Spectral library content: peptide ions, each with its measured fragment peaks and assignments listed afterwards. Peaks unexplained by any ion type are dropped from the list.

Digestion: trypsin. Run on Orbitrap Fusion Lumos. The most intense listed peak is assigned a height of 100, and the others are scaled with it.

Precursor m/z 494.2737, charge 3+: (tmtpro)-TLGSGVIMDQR
286.151 7 y2-NH3
303.177 62 y2
305.213 16 intact tag
378.266 9 a1
406.262 100 b1
418.204 14 y3
491.352 10 a2
501.335 15 b2-H2O
519.346 73 b2
549.244 30 y4
576.367 11 b3
662.328 34 y5
702.412 8 b5-H2O
720.420 51 b5
819.491 12 b6
Confidence: 99%

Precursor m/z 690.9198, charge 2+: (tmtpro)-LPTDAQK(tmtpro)
305.214 37 intact tag
390.304 37 a1
418.298 100 b1
451.318 27 y1
482.276 8 y6²⁺
579.377 11 y2
650.415 33 y3
731.423 26 b4
765.450 10 y4
802.461 7 b5
866.494 6 y5
930.517 10 b6
963.543 98 y6
Confidence: 99%

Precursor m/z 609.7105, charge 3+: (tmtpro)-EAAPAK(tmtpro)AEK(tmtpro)
305.214 31 intact tag
406.263 12 a1
434.257 61 b1
451.319 49 y1
477.299 10 a2
505.293 76 b2
542.354 14 y4²⁺
548.335 17 a3
576.331 100 b3
580.362 30 y2
588.866 14 b6²⁺
589.366 15 b6²⁺ 13C
626.399 70 y6²⁺
651.399 48 y3
661.917 23 y7²⁺
697.434 23 y8²⁺
697.938 34 y8²⁺ 13C
744.416 18 b5
1251.794 26 y6
Confidence: 99%

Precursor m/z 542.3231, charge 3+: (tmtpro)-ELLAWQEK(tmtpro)
159.091 72 imm(W)
230.128 3 int AW-CO
258.123 4 int AW
305.214 8 intact tag
315.144 8 int WQ
345.707 14 y3-H2O²⁺
406.262 6 a1
434.256 38 b1
451.319 60 y1
519.345 20 a2
547.340 66 b2
562.351 11 y2-H2O
580.361 60 y2
632.426 14 a3
660.423 90 b3
691.392 32 y3-NH3
703.465 6 a4
708.417 17 y3
731.461 100 b4
894.507 6 y4
Confidence: 99%

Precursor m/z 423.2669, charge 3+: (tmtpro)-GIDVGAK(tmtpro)
226.822 29 y4³⁺
305.215 12 intact tag
362.235 15 b1
447.326 5 a2
451.320 62 y1
475.319 20 b2
522.355 14 y2
579.378 29 y3
590.346 100 b3
661.422 2 y4-NH3
689.415 4 b4
746.434 8 b5
Confidence: 99%